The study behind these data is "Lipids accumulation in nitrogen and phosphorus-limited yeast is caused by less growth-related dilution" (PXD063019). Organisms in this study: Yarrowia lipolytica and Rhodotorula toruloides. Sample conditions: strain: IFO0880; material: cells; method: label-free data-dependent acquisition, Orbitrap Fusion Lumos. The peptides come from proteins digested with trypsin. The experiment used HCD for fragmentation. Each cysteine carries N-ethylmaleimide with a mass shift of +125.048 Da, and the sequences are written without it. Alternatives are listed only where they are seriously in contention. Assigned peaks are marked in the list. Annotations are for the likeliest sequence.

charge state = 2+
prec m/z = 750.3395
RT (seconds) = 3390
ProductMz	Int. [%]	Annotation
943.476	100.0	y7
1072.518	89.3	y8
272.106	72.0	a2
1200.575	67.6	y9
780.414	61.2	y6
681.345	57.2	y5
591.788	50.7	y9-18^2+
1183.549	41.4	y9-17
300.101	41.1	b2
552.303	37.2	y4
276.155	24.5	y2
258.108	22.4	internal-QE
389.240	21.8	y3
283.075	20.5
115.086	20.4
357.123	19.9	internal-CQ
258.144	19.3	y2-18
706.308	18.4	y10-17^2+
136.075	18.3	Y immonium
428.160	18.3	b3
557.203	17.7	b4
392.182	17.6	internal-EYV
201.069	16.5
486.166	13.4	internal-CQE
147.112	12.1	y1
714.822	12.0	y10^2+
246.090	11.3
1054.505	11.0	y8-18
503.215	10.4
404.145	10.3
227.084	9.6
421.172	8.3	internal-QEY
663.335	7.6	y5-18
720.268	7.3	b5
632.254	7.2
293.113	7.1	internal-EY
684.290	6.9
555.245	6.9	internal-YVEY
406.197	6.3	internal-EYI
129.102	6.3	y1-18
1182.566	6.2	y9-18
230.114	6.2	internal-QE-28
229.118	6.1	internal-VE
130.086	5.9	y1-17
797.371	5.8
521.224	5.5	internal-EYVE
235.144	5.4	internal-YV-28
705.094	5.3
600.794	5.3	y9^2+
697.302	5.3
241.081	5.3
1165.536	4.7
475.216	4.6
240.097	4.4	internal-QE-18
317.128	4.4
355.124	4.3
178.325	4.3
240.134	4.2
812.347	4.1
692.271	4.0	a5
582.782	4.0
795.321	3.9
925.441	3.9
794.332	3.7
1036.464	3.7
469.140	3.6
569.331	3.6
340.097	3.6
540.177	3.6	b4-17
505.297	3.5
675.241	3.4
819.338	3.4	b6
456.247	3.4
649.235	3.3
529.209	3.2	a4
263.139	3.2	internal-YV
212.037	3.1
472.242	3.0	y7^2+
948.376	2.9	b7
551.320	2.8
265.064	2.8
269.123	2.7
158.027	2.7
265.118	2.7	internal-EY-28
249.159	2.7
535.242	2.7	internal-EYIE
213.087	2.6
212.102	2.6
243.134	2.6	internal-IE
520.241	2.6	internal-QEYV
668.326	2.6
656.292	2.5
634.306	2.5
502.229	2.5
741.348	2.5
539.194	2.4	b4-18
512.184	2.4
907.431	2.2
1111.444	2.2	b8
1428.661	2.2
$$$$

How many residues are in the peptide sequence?
A total of 11 residues.

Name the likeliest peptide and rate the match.
ACQEYVEYIEK, 99%

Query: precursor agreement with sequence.
Error in ppm: -0.4 (calculated m/z 750.3398).